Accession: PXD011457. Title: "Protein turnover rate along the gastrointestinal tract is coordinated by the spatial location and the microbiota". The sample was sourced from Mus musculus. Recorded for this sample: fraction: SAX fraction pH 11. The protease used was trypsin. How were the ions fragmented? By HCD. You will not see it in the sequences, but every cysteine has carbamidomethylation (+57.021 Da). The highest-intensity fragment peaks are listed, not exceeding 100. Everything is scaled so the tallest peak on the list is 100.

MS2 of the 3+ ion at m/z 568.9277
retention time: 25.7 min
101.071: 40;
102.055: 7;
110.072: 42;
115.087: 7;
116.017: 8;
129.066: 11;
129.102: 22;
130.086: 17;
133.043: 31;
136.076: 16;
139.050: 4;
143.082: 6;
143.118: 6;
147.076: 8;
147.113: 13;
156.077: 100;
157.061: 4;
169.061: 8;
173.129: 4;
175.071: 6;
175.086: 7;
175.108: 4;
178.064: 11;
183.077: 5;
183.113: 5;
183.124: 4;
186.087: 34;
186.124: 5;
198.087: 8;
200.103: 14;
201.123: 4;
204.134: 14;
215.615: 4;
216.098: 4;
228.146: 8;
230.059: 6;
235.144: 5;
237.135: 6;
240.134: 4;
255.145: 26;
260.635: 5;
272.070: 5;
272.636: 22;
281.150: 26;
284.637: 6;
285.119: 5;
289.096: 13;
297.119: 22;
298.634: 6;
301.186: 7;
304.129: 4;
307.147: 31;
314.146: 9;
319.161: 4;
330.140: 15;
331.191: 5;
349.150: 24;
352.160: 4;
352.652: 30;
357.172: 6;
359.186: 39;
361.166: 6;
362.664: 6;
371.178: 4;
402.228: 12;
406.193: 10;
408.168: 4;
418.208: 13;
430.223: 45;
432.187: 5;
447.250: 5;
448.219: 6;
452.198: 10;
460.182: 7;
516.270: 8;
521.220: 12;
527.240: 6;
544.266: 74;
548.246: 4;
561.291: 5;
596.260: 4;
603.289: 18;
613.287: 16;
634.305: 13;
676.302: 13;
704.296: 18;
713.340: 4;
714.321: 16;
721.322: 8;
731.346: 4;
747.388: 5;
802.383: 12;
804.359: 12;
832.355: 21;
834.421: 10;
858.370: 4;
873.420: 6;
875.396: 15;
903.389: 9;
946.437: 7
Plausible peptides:
* RAMANCQAAQGQYVH [99%]
PTMs: only the fixed ones
Matched intensity: 62%
Bond coverage: 12 of 14
Precursor neutral mass: 1703.761 Da
Residues the ladder does not order: R1-A2, G11-Q12
Assignments: 156.077 y1 +H; 255.145 y2 +V; 418.208 y3 +Y; 603.289 y5 +GQ; 731.346 y6 +Q; 802.383 y7 +A; 873.420 y8 +A; 228.146 b2 +RA; 359.186 b3 +M; 430.223 b4 +A; 215.615 b4 2+; 544.266 b5 +N; 272.636 b5 2+; 704.296 b6 +C; 352.652 b6 2+; 832.355 b7 +Q; 903.389 b8 +A; 452.198 b8 2+; 237.135 y2-H2O; 714.321 y6-NH3; 527.240 b5-NH3; 408.168 b7-NH3 2+; 331.191 a3; 402.228 a4; 516.270 a5; 676.302 a6; 804.359 a7; 875.396 a8; 115.087 internal AA-CO; 143.082 internal AA; 186.087 internal AN; 200.103 internal QA; 289.096 internal CQ; 314.146 internal QGQ; 349.150 internal GQY; 448.219 internal GQYV; 101.071 imm. Q; 110.072 imm. H; 133.043 imm. C(cam); 136.076 imm. Y